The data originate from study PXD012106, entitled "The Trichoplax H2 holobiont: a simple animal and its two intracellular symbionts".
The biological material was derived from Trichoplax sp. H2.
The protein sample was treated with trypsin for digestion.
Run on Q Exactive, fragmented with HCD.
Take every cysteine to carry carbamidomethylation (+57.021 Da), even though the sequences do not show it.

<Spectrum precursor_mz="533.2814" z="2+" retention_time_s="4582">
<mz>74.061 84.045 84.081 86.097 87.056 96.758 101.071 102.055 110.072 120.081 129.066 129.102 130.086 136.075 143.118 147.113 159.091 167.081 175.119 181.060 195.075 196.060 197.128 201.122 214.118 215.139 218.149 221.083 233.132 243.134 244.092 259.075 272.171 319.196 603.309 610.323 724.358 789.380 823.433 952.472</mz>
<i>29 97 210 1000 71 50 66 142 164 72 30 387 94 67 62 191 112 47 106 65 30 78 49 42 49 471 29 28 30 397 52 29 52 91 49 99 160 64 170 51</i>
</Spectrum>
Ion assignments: [(147.113, "y1 +K"), (218.149, "y2 +A"), (319.196, "y3 +T"), (610.323, "y5 +YQ"), (724.358, "y6 +N"), (823.433, "y7 +V"), (952.472, "y8 +E"), (243.134, "b2 +LE"), (129.102, "y1-18"), (130.086, "y1-17"), (201.122, "y2-17"), (215.139, "a2"), (214.118, "internal VN"), (74.061, "immonium T"), (84.045, "immonium E-18"), (84.081, "immonium K-17"), (86.097, "immonium L/I"), (87.056, "immonium N"), (101.071, "immonium Q"), (102.055, "immonium E"), (136.075, "immonium Y")]
Matches:
1. LEVNYQTAK 99%
Modified residues: none
Molecular formula: C47H76N12O16
Calculated mass: 1064.5502 Da
Error: -1.9 ppm
Share of listed intensity explained: 77%
Backbone bonds with an ion: 7 of 8
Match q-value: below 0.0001
Protein match: ATP synthase mitochondrial F1 complex assembly factor 2 (TRIADDRAFT_21486, B3RMW4)
Residues: 196-204
Neutral mass: 1064.548 Da